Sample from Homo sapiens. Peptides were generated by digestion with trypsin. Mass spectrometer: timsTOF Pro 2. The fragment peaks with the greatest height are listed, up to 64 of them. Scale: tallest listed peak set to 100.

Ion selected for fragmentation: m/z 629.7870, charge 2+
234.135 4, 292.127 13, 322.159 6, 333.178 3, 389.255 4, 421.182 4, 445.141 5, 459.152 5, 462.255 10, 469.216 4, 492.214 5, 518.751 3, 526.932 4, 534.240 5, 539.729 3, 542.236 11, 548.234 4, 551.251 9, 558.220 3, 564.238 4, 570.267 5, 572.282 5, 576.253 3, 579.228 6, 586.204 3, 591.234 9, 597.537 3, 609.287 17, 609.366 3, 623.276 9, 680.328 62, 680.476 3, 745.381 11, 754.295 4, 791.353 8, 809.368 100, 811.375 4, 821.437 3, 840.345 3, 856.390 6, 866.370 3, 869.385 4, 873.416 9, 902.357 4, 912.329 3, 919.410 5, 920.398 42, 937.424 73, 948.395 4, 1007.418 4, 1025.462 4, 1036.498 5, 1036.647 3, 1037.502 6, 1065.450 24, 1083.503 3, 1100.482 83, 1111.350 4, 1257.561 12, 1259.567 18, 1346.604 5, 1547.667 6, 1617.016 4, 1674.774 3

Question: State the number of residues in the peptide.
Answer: Length: 11 residues.

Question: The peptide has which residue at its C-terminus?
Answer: Lysine, K.

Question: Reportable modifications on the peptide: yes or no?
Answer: Yes, it is modified: oxidation on M7.

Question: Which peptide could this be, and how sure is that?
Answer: SAYQEAM[Oxidation]DISK (0.99)

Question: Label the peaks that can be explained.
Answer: 292.127 internal YQ, 462.255 y4, 469.216 y8++, 542.236 y9-NH3++, 579.228 b5, 609.287 y5, 680.328 y6, 791.353 y7-H2O, 809.368 y7, 912.329 b8, 919.410 y8-H2O, 920.398 y8-NH3, 937.424 y8, 1007.418 b9-H2O, 1100.482 y9

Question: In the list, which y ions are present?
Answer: y4, y5, y6, y7, y8 and y9.

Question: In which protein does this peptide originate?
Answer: 14-3-3 protein sigma (SFN, P31947), residues 149 to 159.

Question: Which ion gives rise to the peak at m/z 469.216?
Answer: The ion at m/z 469.216 is y8++, corresponding to the last 8 residues (QEAMDISK), charge 2+.